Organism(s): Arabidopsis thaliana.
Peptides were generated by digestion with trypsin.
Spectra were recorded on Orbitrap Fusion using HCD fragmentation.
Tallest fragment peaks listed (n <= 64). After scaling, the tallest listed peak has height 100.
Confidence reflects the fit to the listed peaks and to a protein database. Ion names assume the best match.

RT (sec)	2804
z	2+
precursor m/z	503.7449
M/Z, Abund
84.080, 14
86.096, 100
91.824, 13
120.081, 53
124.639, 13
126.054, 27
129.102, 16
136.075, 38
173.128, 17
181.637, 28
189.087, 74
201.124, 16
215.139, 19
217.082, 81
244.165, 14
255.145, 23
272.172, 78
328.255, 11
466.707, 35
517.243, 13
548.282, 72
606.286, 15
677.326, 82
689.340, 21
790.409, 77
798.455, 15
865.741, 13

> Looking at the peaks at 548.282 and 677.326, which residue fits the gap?
Spacing 129.044 -> glutamate (E), residue mass 129.043.

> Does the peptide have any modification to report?
Nope.

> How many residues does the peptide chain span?
Residue count: 8.

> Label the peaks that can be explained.
272.172 is y2; 548.282 is y4; 677.326 is y5; 790.409 is y6; 217.082 is b2; 255.145 is y2-NH3; 189.087 is a2; 86.096 is immonium L/I; 120.081 is immonium F

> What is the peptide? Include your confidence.
1. SELEFEPR	confident, 99%

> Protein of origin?
Dolichyl-diphosphooligosaccharide--protein glycosyltransferase subunit 1B (OST1B, Q9ZUA0), residues 311 to 318; the same sequence is also encoded elsewhere (other genes: 2).

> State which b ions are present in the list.
b2.

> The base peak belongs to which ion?
The peak at m/z 86.096 is immonium L/I: the immonium ion of leucine or isoleucine.

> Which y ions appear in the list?
y2, y4, y5 and y6.